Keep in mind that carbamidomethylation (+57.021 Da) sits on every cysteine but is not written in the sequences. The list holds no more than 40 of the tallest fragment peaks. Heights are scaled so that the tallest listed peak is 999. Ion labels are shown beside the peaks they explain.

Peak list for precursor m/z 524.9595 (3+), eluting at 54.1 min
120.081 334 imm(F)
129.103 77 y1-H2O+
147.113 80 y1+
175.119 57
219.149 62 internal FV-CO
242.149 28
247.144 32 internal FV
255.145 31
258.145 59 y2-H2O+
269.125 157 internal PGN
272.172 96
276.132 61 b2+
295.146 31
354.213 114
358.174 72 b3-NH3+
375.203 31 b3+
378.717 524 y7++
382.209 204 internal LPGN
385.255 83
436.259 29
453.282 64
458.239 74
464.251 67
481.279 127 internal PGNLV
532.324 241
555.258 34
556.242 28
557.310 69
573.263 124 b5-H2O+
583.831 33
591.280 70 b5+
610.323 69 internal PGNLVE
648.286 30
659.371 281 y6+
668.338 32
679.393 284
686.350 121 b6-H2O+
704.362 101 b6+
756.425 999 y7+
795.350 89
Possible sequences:
1. QFVESLLPGNLVEK - 99%
Molecular formula: C72H117N17O22
Calculated mass: 1571.8559 Da
Precursor error: +0.5 ppm
Share of listed intensity explained: 70%
Cleavages seen: 7 of 13
Protein match: DnaJ homolog subfamily C member 16 (DNAJC16, Q9Y2G8)
Taxon: Homo sapiens
Measured neutral mass: 1571.857 Da
Order not shown by the fragments: Q1-F2, E4-S5, G9-E13

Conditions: The sample material stems from Homo sapiens. Protease: trypsin. Precursor fragmentation: HCD.